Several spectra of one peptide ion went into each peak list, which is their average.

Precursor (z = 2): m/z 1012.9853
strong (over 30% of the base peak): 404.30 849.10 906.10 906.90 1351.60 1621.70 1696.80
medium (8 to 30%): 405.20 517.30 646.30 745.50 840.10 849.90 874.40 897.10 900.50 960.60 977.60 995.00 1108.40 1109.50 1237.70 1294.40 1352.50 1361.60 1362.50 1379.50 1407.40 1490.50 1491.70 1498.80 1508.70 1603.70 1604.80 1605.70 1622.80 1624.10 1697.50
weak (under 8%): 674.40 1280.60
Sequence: TLNPTFNESFEVELPC(cam)K (99%)
PTMs: carbamidomethylation on C16 | Calculated monoisotopic mass: 2023.9561 Da | Bonds covered: 11 of 16 | Order not shown by the fragments: T1-L2, P4-T5, S9-F10, P15-K17
Matched peaks:
404.30,y3
405.20,y3 13C
517.30,y4
646.30,y5
674.40,b6
745.50,y6
840.10,y14-H2O²⁺
849.10,y14²⁺
874.40,y7
897.10,y15-H2O²⁺
900.50,b8-NH3
906.10,y15²⁺
1108.40,y9
1109.50,y9 13C
1237.70,y10
1280.60,b11
1351.60,y11
1352.50,y11 13C
1361.60,b12-H2O
1362.50,b12-NH3
1379.50,b12
1498.80,y12
1508.70,b13
1603.70,b14-H2O
1621.70,b14
1622.80,b14 13C
1696.80,y14

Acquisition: The sample was sourced from Schizosaccharomyces pombe. Fragmentation used: CID. Fragment tolerance: 0.5 m/z.